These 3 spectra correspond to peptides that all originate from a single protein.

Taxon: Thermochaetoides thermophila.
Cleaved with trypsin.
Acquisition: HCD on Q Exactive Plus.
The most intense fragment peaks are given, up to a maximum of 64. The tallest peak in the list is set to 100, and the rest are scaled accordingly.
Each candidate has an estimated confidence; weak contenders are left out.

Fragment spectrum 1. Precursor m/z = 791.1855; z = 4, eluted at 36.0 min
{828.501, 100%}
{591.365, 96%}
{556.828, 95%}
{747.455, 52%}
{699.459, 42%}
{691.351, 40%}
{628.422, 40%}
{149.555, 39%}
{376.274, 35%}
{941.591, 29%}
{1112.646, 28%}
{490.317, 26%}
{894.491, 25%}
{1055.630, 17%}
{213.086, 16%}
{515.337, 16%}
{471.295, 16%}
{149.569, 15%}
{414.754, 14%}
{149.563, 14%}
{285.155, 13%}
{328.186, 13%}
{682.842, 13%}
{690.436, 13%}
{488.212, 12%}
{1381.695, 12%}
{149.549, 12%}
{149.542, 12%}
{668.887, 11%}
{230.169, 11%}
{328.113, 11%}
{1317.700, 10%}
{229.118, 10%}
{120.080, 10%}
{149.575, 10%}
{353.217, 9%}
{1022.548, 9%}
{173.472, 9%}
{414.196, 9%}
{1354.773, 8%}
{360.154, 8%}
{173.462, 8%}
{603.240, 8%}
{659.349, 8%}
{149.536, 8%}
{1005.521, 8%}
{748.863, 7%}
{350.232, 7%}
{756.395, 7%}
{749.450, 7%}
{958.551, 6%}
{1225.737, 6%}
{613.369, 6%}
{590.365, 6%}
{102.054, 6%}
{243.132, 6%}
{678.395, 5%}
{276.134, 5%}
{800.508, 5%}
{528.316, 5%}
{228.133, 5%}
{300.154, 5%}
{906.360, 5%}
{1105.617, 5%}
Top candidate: (+229.16)-TLALAELNGLEVVLDPDFQM(+15.99)GVTNK(+229.16)
Match confidence: confident
Alternatives: none
Peak labels:
- 376.274: y1
- 490.317: y2
- 591.365: y3
- 690.436: y4
- 747.455: y5
- 894.491: y6
- 1022.548: y7
- 1381.695: y10
- 691.351: y10 2+
- 748.863: y11 2+
- 515.337: b3
- 628.422: b4
- 699.459: b5
- 828.501: b6
- 941.591: b7
- 1055.630: b8
- 1112.646: b9
- 1225.737: b10
- 1354.773: b11
- 958.551: y7-CH4SO
- 1005.521: y7-NH3
- 1105.617: y8-CH4SO
- 1317.700: y10-CH4SO
- 659.349: y10-CH4SO 2+
- 682.842: y10-NH3 2+
- 800.508: a6
- 213.086: DP internal
- 228.133: LN internal
- 229.118: EV internal
- 243.132: EL internal
- 276.134: FQ internal
- 285.155: LNG internal
- 300.154: GLE internal
- 328.113: DPD internal
- 328.186: EVV internal
- 360.154: PDF internal
- 414.196: ELNG internal
- 488.212: PDFQ internal
- 102.054: immonium E
- 120.080: immonium F
- 230.169: whole tag

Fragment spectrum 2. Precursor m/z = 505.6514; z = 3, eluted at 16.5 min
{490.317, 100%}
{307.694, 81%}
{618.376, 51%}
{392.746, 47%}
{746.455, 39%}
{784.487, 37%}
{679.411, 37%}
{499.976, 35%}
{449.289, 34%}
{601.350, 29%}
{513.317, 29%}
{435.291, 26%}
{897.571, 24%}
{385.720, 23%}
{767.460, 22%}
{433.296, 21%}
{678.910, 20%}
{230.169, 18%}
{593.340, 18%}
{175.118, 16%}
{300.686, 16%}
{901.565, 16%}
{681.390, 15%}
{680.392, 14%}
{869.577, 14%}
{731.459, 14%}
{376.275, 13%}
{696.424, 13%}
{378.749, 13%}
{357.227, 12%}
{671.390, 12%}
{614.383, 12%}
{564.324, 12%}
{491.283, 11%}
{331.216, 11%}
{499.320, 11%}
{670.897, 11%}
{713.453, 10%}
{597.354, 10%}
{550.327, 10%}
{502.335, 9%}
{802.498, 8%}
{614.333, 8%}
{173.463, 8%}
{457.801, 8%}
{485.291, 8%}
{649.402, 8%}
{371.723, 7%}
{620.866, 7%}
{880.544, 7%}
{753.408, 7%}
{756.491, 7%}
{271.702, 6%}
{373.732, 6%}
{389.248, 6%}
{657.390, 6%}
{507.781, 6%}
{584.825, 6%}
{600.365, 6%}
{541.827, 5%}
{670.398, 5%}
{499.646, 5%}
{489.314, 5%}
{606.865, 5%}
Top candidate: (+229.16)-RLDVALQGGK(+229.16)
Match confidence: confident
Alternatives: none
Peak labels:
- 376.275: y1
- 433.296: y2
- 490.317: y3
- 618.376: y4
- 731.459: y5
- 802.498: y6
- 901.565: y7
- 614.383: b3
- 307.694: b3 2+
- 713.453: b4
- 357.227: b4 2+
- 784.487: b5
- 392.746: b5 2+
- 897.571: b6
- 449.289: b6 2+
- 513.317: b7 2+
- 541.827: b8 2+
- 600.365: y4-H2O
- 601.350: y4-NH3
- 597.354: b3-NH3
- 696.424: b4-NH3
- 767.460: b5-NH3
- 880.544: b6-NH3
- 756.491: a5
- 869.577: a6
- 499.646: p-H2O 3+
- 499.976: p-NH3 3+
- 230.169: whole tag
Apparently also in the isolation window: (+229.16)-TPGERPFIITR [z=3] - y1 175.118, y3 389.248, b3 485.291, y4 502.335, b4 614.333, y5 649.402, y6 746.455

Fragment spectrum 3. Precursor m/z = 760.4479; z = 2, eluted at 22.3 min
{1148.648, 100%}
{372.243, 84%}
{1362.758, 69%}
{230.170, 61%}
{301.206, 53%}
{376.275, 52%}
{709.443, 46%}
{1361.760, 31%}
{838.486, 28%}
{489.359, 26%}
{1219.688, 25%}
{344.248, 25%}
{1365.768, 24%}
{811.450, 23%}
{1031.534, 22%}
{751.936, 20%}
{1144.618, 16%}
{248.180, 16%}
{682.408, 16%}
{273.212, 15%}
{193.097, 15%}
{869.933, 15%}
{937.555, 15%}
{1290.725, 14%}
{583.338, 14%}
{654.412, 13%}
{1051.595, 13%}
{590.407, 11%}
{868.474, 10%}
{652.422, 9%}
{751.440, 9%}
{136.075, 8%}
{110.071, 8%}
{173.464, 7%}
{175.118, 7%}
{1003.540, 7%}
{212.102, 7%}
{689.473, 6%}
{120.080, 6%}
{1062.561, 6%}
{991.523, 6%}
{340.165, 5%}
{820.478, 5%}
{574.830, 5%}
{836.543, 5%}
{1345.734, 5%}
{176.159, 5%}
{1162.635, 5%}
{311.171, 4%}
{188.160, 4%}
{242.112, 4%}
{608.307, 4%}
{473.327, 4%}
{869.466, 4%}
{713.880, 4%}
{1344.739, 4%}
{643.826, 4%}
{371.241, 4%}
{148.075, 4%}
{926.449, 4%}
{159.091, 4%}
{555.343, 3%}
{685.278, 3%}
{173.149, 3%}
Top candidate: (+229.16)-AAPNVEGYLK(+229.16)
Match confidence: confident
Alternatives: none
Peak labels:
- 376.275: y1
- 489.359: y2
- 652.422: y3
- 709.443: y4
- 838.486: y5
- 937.555: y6
- 1051.595: y7
- 1148.648: y8
- 574.830: y8 2+
- 1219.688: y9
- 301.206: b1
- 372.243: b2
- 583.338: b4
- 682.408: b5
- 811.450: b6
- 868.474: b7
- 1031.534: b8
- 1144.618: b9
- 820.478: y5-H2O
- 273.212: a1
- 344.248: a2
- 555.343: a4
- 654.412: a5
- 1003.540: a8
- 751.440: p-H2O 2+
- 751.936: p-NH3 2+
- 212.102: PN internal
- 311.171: PNV internal
- 136.075: immonium Y
- 230.170: whole tag

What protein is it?
Glutathione S-transferase-like protein (CTHT_0020140, G0S391, Chaetomium thermophilum).

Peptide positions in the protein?
TLALAELNGLEVVLDPDFQMGVTNK (19-43), RLDVALQGGK (146-155), AAPNVEGYLK (189-198).

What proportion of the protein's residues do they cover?
That is 45 of 222 residues, so 20%.